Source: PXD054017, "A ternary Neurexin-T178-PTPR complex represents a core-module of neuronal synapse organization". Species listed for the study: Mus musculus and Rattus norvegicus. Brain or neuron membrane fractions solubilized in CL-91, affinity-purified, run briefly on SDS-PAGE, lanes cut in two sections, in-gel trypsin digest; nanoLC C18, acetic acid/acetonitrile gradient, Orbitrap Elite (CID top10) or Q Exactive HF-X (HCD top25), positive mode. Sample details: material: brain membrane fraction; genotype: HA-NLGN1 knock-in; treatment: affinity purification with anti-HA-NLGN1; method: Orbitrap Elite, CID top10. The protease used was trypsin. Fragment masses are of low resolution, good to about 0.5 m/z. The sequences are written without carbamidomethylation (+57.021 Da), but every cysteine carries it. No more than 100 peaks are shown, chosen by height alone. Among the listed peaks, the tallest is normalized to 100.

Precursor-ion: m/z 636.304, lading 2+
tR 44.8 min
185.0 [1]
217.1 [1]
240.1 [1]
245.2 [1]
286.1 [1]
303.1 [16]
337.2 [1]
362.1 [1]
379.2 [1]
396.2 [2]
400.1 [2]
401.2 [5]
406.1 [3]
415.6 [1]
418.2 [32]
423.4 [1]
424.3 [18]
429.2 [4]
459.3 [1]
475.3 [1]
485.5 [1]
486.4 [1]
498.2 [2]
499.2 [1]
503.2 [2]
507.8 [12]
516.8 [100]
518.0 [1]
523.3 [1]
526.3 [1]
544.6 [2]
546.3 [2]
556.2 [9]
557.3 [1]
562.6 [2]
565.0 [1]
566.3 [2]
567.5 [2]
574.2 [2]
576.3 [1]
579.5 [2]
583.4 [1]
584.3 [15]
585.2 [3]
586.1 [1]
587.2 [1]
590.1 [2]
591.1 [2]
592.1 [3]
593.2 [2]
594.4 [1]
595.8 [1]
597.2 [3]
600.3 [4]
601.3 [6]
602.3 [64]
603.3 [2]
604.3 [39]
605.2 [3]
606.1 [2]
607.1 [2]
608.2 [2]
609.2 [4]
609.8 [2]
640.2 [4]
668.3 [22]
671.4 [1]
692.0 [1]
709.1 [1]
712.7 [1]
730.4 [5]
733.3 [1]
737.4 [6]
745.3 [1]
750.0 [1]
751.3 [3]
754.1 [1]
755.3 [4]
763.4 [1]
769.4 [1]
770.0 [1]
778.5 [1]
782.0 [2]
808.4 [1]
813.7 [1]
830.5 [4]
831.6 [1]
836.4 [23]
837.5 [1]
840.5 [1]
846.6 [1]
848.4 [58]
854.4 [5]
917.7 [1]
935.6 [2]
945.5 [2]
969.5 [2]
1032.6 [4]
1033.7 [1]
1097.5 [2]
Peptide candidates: {"[Gln->pyro-Glu]-QQPSPFSVDQR": "firm"}
Modified residues: cyclisation to pyroglutamate on the N-terminus
Molecular formula: C55H82N16O19
Share of listed intensity explained: 64%
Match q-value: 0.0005
Observed mass: 1270.593 Da
Peak annotations: 303.1 is y2+; 418.2 is y3+; 604.3 is y5+; 751.3 is y6+; 848.4 is y7+; 1032.6 is y9+; 516.8 is y9++; 424.3 is b4+; 668.3 is b6+; 755.3 is b7+; 854.4 is b8+; 969.5 is b9+; 1097.5 is b10+; 401.2 is y3-NH3+; 830.5 is y7-H2O+; 507.8 is y9-H2O++; 406.1 is b4-H2O+; 737.4 is b7-H2O+; 836.4 is b8-H2O+; 396.2 is a4+; 605.2 is y5+ isotope; 831.6 is y7-H2O+ isotope; 837.5 is b8-H2O+ isotope; 1033.7 is y9+ isotope